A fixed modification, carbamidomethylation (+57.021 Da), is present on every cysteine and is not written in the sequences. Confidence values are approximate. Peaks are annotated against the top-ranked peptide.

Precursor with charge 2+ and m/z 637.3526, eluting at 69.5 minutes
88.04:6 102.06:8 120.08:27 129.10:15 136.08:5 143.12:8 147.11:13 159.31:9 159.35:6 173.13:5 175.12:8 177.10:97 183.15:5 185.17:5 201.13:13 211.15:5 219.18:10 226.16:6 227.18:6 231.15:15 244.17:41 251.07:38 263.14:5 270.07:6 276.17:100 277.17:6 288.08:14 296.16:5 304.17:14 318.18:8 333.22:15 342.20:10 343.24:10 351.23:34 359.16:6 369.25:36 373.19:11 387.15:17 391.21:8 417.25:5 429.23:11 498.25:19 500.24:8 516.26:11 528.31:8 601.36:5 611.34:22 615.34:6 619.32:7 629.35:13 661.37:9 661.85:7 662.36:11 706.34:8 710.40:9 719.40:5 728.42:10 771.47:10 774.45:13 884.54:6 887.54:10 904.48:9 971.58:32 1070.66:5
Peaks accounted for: {"y1": 147.11, "y3": 318.18, "y4": 417.25, "y6": 661.37, "y7": 774.45, "y8": 887.54, "b3": 288.08, "b4": 387.15, "b5": 500.24, "y1-H2O": 129.10, "b3-H2O": 270.07, "imm D": 88.04}
First choice: [Formyl]-GSDVIIMLVGNK, doubtful
Precursor neutral mass: 1272.691 Da

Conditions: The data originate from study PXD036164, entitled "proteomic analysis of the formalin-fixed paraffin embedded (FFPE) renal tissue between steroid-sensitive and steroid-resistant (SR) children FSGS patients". The sample derives from Homo sapiens. Digestion was done with trypsin. MS2 spectra: HCD, acquired on Q Exactive HF.